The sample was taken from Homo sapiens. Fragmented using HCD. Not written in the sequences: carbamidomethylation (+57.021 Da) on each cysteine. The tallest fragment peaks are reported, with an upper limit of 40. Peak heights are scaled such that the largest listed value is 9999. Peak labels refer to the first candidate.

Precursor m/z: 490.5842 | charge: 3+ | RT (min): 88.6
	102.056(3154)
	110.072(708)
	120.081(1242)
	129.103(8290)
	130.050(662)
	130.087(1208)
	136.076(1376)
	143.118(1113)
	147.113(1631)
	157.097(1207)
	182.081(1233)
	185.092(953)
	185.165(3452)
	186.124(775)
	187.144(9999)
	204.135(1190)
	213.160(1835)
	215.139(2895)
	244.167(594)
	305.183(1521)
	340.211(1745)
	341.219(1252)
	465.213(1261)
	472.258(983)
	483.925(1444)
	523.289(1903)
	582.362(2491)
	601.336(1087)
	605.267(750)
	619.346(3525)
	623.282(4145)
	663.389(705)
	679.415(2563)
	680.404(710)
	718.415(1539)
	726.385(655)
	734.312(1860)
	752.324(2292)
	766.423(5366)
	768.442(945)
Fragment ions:
147.11 y1
204.14 y2
305.18 y3
465.21 y4
623.28 y6
752.32 y7
619.35 b5
718.42 b6
129.10 y1-H2O
130.09 y1-NH3
605.27 y6-H2O
734.31 y7-H2O
186.12 b3-H2O 2+
601.34 b5-H2O
102.06 imm(E)
120.08 imm(F)
ID: KLFTEVEGTCTGK, confident
Mods: only the fixed ones
Calculated monoisotopic mass: 1468.7232 Da
Precursor mass error: +5.2 ppm
Share of listed intensity explained: 43%
Taxon: Homo sapiens
Measured neutral mass: 1468.731 Da